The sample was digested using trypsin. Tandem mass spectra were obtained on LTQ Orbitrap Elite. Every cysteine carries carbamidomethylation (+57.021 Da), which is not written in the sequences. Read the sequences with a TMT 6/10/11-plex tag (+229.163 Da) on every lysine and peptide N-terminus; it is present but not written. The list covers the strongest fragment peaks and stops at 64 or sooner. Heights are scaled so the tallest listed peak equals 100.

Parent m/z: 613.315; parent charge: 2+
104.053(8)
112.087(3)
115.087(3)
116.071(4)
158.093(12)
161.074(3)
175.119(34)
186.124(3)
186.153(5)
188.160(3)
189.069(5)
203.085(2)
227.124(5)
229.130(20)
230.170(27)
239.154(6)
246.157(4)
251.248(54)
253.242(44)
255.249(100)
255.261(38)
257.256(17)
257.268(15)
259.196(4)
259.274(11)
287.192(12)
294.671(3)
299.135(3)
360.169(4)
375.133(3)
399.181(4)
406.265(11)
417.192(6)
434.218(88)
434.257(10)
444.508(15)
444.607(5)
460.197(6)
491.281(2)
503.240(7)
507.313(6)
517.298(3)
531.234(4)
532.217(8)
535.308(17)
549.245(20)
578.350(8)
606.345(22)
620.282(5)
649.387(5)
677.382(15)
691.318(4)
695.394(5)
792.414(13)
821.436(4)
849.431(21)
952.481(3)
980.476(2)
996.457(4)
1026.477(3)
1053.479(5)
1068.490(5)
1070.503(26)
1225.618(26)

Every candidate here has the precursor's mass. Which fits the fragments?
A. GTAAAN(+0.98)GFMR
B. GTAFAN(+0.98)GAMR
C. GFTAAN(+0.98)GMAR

Answer: C, GFTAAN(+0.98)GMAR.

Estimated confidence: 99%
Explained peaks: 434.218: y4, 175.119: y1, 230.170: cleaved tag, 1225.618: precursor, 606.345: b4, 849.431: b7, 549.245: y5, 229.130: y2-NH3, 535.308: b3, 677.382: b5, 792.414: b6, 287.192: b1, 158.093: y1-NH3, 406.265: a2, 434.257: b2, 578.350: a4, 532.217: y5-NH3, 104.053: Imm-M, 507.313: a3, 417.192: y4-NH3, 189.069: internal GM, 620.282: y6, 649.387: a5, 360.169: y3-NH3, 259.196: a1, 691.318: y7, 821.436: a7, 246.157: y2, 112.087: Imm-R-NH3, 952.481: a8, 517.298: b3-H2O, 375.133: internal AN(+0.98)GM, 161.074: internal GM-CO, 203.085: internal MA, 980.476: b8